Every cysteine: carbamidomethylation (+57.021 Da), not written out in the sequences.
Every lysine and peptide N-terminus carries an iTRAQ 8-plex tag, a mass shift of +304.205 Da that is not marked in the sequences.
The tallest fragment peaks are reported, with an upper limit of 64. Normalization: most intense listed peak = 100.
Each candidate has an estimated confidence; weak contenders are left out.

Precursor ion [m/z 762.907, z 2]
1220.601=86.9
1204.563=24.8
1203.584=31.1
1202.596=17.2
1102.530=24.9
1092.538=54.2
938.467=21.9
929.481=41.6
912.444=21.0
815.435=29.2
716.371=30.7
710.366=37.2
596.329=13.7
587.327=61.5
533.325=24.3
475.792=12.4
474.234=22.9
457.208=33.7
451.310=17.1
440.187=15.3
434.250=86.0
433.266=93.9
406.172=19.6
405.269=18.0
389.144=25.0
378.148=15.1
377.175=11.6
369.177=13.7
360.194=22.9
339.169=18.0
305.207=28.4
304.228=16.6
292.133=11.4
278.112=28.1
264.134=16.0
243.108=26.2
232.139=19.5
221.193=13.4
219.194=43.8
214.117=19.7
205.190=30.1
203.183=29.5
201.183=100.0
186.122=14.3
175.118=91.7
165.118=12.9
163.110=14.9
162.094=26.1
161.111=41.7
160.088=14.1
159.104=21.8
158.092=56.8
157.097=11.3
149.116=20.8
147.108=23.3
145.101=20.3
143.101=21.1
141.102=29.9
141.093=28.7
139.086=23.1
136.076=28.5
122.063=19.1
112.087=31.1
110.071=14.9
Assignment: QYNVELNQGR
Confidence: secure, 99%
Alternative assignments: none
Theoretical neutral mass: 1523.7999 Da
Bonds covered: 9 of 9
Order not shown by the fragments: none
Matched peaks: 112.087 immonium R-NH3, 136.076 immonium Y, 158.092 y1-NH3+, 175.118 y1+, 232.139 y2+, 305.207 intact tag, 360.194 y3+, 377.175 internal YNV, 405.269 a1+, 433.266 b1+, 457.208 y4-NH3+, 474.234 y4+, 587.327 y5+, 596.329 b2+, 710.366 b3+, 716.371 y6+, 815.435 y7+, 912.444 y8-NH3+, 929.481 y8+, 938.467 b5+, 1092.538 y9+

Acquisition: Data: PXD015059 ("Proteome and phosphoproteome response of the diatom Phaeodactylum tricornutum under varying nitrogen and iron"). Species of origin: Phaeodactylum tricornutum. Experimental condition: material: cells; fraction: fraction 2. What were the spectra measured on? LTQ Orbitrap Velos.